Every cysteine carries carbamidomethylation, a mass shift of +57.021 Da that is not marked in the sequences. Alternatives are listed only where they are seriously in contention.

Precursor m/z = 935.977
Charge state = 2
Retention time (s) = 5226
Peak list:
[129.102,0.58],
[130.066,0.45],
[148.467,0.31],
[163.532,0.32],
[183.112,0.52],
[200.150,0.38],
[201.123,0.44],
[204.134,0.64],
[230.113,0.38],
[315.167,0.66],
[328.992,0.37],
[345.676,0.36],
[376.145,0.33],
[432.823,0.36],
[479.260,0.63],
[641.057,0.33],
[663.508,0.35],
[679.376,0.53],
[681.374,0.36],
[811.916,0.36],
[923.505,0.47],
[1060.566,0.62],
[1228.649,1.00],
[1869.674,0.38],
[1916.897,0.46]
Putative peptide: VTQGQEPAHLMSLFQGK
Posterior probability: 0.90
Chemical formula: C82H131N23O25S; Calculated monoisotopic mass: 1869.9407 Da; Explained intensity: 56%; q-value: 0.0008; Observed mass: 1869.939 Da
Explained peaks: 129.10 is y1-H2O | 183.11 is b2-H2O | 201.12 is b2 | 204.13 is y2 | 230.11 is TQ internal | 315.17 is y3-NH3 | 479.26 is y4 | 679.38 is y6 | 923.51 is y8 | 1060.57 is y9 | 1228.65 is y11

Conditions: Material from Dicentrarchus labrax was analysed. Recorded for this sample: material: liver; time: 85 days of feeding. The digest was prepared with trypsin. Tandem mass spectra were obtained on Q Exactive.